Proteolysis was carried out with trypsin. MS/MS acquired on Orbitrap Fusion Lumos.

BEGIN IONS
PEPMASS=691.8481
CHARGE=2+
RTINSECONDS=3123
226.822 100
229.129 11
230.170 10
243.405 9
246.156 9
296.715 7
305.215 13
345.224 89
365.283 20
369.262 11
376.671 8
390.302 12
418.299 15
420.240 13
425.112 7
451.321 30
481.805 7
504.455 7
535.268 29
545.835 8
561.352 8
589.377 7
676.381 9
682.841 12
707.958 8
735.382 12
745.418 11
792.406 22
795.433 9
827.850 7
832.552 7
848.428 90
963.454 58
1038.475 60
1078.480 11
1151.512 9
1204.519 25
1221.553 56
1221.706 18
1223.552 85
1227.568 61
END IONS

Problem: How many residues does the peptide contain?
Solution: Residue count: 10.

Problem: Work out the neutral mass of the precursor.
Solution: 1381.682 Da, obtained as 2 × (m/z − 1.00728).

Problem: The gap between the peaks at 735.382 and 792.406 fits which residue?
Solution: The gap comes to 57.024. The residue that fits is glycine (G), residue mass 57.021.

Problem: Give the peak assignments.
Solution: 246.16 y2 +AR | 345.22 y3 +V | 848.43 y8 | 963.45 y9 +D | 420.24 b1 +(tmtpro)-D | 535.27 b2 +D | 735.38 b4 +LS | 792.41 b5 +G | 1038.48 b7 +MD | 229.13 y2-NH3 | 682.84 parent-H2O^2 | 305.22 whole tag

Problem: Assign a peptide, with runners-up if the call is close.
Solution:
  (tmtpro)-DDLSGMDVAR (99%)

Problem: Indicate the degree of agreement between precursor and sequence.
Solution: The computed m/z is 691.8489; the error is therefore -1.1 ppm.

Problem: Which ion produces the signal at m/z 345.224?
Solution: What appears at m/z 345.224 is y3, namely the last 3 residues (VAR), charge 1+.

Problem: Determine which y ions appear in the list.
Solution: y2, y3, y8 and y9.